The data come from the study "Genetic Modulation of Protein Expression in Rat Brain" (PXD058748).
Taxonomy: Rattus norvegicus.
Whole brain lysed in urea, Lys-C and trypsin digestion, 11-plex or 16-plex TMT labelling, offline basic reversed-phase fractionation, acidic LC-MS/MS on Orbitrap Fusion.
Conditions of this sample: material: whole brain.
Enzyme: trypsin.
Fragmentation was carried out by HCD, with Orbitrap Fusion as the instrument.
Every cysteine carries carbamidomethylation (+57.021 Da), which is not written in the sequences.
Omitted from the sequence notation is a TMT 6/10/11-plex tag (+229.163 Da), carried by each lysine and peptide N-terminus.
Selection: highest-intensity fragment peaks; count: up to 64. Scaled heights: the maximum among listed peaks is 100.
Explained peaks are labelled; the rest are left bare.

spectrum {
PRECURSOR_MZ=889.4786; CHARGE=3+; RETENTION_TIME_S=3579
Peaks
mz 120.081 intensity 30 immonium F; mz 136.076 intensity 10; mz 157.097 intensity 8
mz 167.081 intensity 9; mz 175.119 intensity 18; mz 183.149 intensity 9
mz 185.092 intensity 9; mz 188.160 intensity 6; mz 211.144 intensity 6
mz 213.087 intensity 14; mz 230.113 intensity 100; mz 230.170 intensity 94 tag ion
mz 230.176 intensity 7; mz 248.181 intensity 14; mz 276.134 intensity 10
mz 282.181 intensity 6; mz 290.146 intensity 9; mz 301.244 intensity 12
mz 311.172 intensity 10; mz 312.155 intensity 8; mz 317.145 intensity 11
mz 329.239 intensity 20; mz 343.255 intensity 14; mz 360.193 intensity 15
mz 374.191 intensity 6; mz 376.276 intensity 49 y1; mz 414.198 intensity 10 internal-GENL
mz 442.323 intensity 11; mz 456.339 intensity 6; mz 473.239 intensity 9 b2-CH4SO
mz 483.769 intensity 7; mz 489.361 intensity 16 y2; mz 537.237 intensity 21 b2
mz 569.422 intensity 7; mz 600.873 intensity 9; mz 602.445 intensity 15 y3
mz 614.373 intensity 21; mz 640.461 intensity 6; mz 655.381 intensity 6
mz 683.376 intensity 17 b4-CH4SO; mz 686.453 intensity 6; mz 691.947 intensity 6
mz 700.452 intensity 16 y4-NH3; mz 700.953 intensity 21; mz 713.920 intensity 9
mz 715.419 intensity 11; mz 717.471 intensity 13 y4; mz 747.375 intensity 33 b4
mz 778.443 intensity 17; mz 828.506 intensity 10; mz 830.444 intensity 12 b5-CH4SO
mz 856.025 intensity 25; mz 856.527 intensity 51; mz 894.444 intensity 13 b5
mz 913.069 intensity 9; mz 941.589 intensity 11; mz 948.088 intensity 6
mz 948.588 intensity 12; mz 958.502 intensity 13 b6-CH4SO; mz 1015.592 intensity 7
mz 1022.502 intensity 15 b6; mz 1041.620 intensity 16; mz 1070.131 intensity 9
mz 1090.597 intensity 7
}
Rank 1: M(ox)CPIFQISNVTGENLDLLK (90%)
Modifications: oxidation on M1; Chemical formula: C112[13C]8H198N26[15N]2O35S2; Monoisotopic mass: 2665.4225 Da; Bonds covered: 8 of 18; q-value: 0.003; Measured neutral mass: 2665.414 Da; Stretches of unproven order: M1-C2, P3-I4, I7-L15